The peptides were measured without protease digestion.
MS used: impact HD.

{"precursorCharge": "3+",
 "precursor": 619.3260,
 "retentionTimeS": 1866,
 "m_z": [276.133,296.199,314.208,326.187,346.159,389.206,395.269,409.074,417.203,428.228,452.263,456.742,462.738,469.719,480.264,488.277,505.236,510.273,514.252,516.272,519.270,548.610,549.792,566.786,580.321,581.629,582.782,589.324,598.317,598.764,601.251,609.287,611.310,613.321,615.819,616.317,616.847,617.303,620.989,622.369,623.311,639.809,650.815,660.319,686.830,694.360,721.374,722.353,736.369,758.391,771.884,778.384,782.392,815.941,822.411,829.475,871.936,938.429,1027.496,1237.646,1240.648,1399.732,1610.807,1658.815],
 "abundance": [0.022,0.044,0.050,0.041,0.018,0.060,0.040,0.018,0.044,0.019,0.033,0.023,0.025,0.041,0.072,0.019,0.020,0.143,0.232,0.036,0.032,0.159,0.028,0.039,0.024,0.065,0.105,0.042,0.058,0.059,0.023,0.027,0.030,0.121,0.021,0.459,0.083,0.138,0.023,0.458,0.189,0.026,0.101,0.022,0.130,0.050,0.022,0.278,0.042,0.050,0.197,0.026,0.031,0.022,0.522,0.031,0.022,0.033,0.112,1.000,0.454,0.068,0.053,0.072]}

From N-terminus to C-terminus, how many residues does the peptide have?
18 amino acid residues.

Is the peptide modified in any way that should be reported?
Modifications to report: none.

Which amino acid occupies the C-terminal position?
Alanine, written A.

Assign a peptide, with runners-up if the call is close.
LVTVAAHHPGDFTPSVHA 99%

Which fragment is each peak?
y16++ at 822.411; y10++ at 514.252; y15++ at 771.884; y16+++ at 548.610; y5 at 510.273; y13++ at 686.830; prec-H2O+++ at 613.321; y10 at 1027.496; y11++ at 582.782; y17+++ at 581.629; b3 at 314.208; y7 at 758.391; int(AAHH) at 417.203; b3-H2O at 296.199; y3 at 326.187; b4-H2O at 395.269; b8 at 829.475; y6 at 611.310; b11++ at 549.792; y17++ at 871.936